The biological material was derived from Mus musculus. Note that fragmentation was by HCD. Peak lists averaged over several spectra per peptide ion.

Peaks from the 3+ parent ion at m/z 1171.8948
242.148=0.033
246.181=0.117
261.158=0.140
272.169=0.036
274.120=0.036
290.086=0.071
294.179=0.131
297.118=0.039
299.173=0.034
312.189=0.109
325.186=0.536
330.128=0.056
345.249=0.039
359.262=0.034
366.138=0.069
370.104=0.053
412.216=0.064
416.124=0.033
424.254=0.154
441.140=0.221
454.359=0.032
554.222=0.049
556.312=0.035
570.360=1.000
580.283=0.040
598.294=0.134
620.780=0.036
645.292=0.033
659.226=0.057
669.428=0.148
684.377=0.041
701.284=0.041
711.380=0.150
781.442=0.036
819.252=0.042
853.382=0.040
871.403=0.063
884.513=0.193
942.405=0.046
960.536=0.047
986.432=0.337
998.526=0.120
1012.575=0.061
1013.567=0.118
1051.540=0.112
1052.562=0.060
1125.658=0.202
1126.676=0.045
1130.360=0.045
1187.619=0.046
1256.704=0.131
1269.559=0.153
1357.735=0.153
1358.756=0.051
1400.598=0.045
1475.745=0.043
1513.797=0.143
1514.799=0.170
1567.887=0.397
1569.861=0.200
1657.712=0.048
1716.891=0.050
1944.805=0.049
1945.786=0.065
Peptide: PVQSWLC[Carbamidomethyl]DPDAM[Oxidation]EQGDTPLTMLQSQVPNIVK
Conf.: 99%
Formula: C151H241N39O51S3
Calculated mass: 3512.6626 Da
Bonds covered: 17 of 30
Protein match: Cullin-associated NEDD8-dissociated protein 1 (Cand1, Q6ZQ38)
Location: 407-437
Species: Mus musculus
Residues whose order the peaks leave open: P1-Q3, P9-A11, M12-T17, P18-L19, S24-Q25, P27-N28, V30-K31
Labelled peaks: {"246.181": "y2", "359.262": "y3", "570.360": "y5", "669.428": "y6", "884.513": "y8", "1012.575": "y9", "1125.658": "y10", "1256.704": "y11", "1357.735": "y12", "1567.887": "y14", "325.186": "b3", "412.216": "b4", "598.294": "b5", "711.380": "b6", "871.403": "b7", "986.432": "b8", "1269.559": "b11", "580.283": "b5-H2O", "853.382": "b7-H2O", "242.148": "internal LQ", "274.120": "internal SW", "294.179": "internal TPL-H2O", "312.189": "internal TPL", "424.254": "internal VPNI", "556.312": "internal PLTML", "684.377": "internal PLTMLQ", "1126.676": "y10 isotope", "1358.756": "y12 isotope"}